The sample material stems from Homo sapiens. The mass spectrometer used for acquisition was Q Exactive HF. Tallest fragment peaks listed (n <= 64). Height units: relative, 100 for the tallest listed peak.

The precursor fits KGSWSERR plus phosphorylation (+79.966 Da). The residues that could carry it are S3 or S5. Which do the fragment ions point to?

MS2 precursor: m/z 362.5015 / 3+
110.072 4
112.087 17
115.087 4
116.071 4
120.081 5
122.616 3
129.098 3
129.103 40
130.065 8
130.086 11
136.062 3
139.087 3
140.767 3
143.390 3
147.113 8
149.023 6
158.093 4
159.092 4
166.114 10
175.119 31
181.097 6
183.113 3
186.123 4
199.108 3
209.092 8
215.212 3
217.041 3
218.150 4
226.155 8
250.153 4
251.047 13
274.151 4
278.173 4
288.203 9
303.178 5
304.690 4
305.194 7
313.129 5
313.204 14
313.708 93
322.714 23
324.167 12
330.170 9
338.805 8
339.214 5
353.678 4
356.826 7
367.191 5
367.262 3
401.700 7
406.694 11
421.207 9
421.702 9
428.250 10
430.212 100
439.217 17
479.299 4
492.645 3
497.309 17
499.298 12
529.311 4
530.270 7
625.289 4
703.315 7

It is S3, and not S5, that fits y4++ at 274.151 and y5++ at 367.191. The site of modification is S3; the peptide is KGS[Phospho]WSERR.

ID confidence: 99%
Matched peaks: 112.087 is immonium R-NH3 | 158.093 is y1-NH3 | 159.092 is immonium W | 166.114 is y2++ | 175.119 is y1 | 186.123 is b2 | 274.151 is y4++ | 313.204 is y2-H2O | 356.826 is precursor-NH3+++ | 367.191 is y5++ | 401.700 is y6-H3PO4++ | 430.212 is y7-H3PO4++ | 530.270 is y4-NH3